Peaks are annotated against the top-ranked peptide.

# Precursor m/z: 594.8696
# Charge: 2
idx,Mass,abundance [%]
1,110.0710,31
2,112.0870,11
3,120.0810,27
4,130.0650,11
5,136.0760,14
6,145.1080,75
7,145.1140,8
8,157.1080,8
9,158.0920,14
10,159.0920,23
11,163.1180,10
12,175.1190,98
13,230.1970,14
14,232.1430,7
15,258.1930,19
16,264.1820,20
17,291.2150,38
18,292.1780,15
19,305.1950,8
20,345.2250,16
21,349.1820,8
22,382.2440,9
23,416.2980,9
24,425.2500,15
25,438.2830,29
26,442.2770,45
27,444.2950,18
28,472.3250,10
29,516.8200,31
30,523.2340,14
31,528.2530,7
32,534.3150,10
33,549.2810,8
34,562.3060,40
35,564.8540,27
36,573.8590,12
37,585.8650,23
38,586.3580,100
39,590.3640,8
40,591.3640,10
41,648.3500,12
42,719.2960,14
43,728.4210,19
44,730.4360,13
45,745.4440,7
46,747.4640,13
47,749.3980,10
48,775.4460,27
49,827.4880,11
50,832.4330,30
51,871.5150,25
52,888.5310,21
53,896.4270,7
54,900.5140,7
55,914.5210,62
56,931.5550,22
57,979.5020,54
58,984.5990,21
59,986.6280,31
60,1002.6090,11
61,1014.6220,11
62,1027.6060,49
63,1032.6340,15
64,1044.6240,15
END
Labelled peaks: immonium R-17 (112.0870); immonium F (120.0810); cleaved tag (145.1080); y1-18 (157.1080); y1-17 (158.0920); y1 (175.1190); a1 (230.1970); b1 (258.1930); b2 (345.2250); a3 (416.2980); y4-17 (425.2500); y4 (442.2770); b3 (444.2950); parent-18(2+) (585.8650); parent-17(2+) (586.3580); b4 (591.3640); y6-17 (728.4210); b5-17 (730.4360); y6 (745.4440); b5 (747.4640); b6-17 (827.4880); y8-17 (914.5210); y8 (931.5550); a8 (986.6280); b8 (1014.6220)
Shortlist:
  [iTRAQ4plex]-ISVFRPGLR: 0.99
Mods: an iTRAQ 4-plex tag on the N-terminus; Bond coverage: 6 of 8; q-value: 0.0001; Protein match: Single-stranded DNA-binding protein, mitochondrial (Ssbp1, Q9CYR0); Protein's organism: Mus musculus

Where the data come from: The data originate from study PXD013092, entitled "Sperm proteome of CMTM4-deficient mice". Source organism: Mus musculus. Experimental condition: material: sperm; itraq mix: Cmtm4 knockout and wild type. Peptides were generated by digestion with trypsin. Instrument of acquisition: Q Exactive.